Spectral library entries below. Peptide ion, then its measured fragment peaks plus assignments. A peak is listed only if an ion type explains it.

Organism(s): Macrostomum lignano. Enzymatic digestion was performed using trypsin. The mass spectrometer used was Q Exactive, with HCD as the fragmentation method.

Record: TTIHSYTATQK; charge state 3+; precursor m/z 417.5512
935.457 8 "y8",
917.442 3 "y8-H2O",
798.400 37 "y7",
780.388 7 "y7-H2O",
711.366 12 "y6",
575.300 5 "y10²⁺",
548.305 22 "y5",
524.775 5 "y9²⁺",
522.268 4 "b5-H2O",
515.770 5 "y9-H2O²⁺",
468.233 42 "y8²⁺",
459.724 5 "y8-NH3²⁺",
459.228 31 "y8-H2O²⁺",
447.257 16 "y4",
439.231 5 "int(TIHS)",
429.247 11 "y4-H2O",
388.162 2 "int(HSY)",
376.219 22 "y3",
352.198 14 "int(TIH)",
334.187 7 "int(TIH-H2O)",
275.171 14 "y2",
258.145 24 "y2-NH3",
257.161 18 "y2-H2O",
251.150 30 "int(IH)",
230.114 15 "int(TQ)",
225.099 13 "int(HS)",
223.156 10 "int(IH-CO)",
215.139 17 "int(TI)",
212.103 7 "int(TQ-H2O)",
203.103 15 "b2",
197.129 8 "int(TI-H2O)",
187.144 27 "int(TI-CO)",
185.093 7 "b2-H2O",
175.108 40 "a2",
173.092 9 "int(TA)",
155.082 7 "int(TA-H2O)",
147.113 36 "y1",
145.097 6 "int(TA-CO)",
136.076 35 "Imm-Y",
130.087 89 "y1-NH3",
129.103 85 "y1-H2O",
110.072 100 "Imm-H",
101.072 29 "Imm-Q"
Probability correct: 99%

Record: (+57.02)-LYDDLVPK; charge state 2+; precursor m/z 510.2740
849.430 5 "y7",
686.371 5 "y6",
677.313 1 "b5",
571.344 2 "y5",
564.229 10 "b4",
507.208 6 "int(YDDL)",
456.318 1 "y4",
443.214 3 "int(DDLV)",
394.124 10 "int(YDD)",
344.145 13 "int(DDL)",
343.233 3 "y3",
334.176 3 "b2",
306.181 15 "a2",
244.165 61 "y2",
231.061 2 "int(DD)",
229.118 4 "int(DL)",
227.139 2 "y2-NH3",
226.155 11 "y2-H2O",
213.160 2 "int(LV)",
201.123 3 "int(DL-CO)",
197.128 2 "int(VP)",
185.165 6 "int(LV-CO)",
171.113 2 "b1",
169.133 1 "int(VP-CO)",
147.113 13 "y1",
143.118 100 "a1",
136.076 28 "Imm-Y",
130.086 5 "y1-NH3",
129.102 18 "y1-H2O",
101.108 2 "Imm-K"
Probability correct: 90%

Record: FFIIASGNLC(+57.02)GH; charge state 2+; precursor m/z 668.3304
1041.516 5 "y10",
928.431 17 "y9",
815.347 28 "y8",
797.339 3 "y8-H2O",
744.311 19 "y7",
726.296 3 "y7-H2O",
657.279 10 "y6",
600.255 3 "y5",
486.212 8 "y4",
408.228 16 "b3",
374.243 1 "int(FII)",
373.129 28 "y3",
372.188 4 "int(SGNL)",
355.118 1 "y3-H2O",
298.213 1 "int(IIA)",
295.144 85 "b2",
285.156 1 "int(GNL)",
267.149 73 "a2",
261.160 6 "int(FI)",
259.104 3 "int(SGN)",
233.165 4 "int(FI-CO)",
227.176 8 "int(II)",
213.099 18 "y2",
199.181 17 "int(II-CO)",
195.088 1 "y2-H2O",
185.129 5 "int(IA)",
159.076 1 "int(AS)",
157.134 4 "int(IA-CO)",
156.077 21 "y1",
133.043 1 "Imm-C(cam)",
120.081 100 "Imm-F",
110.072 12 "Imm-H"
Probability correct: 99%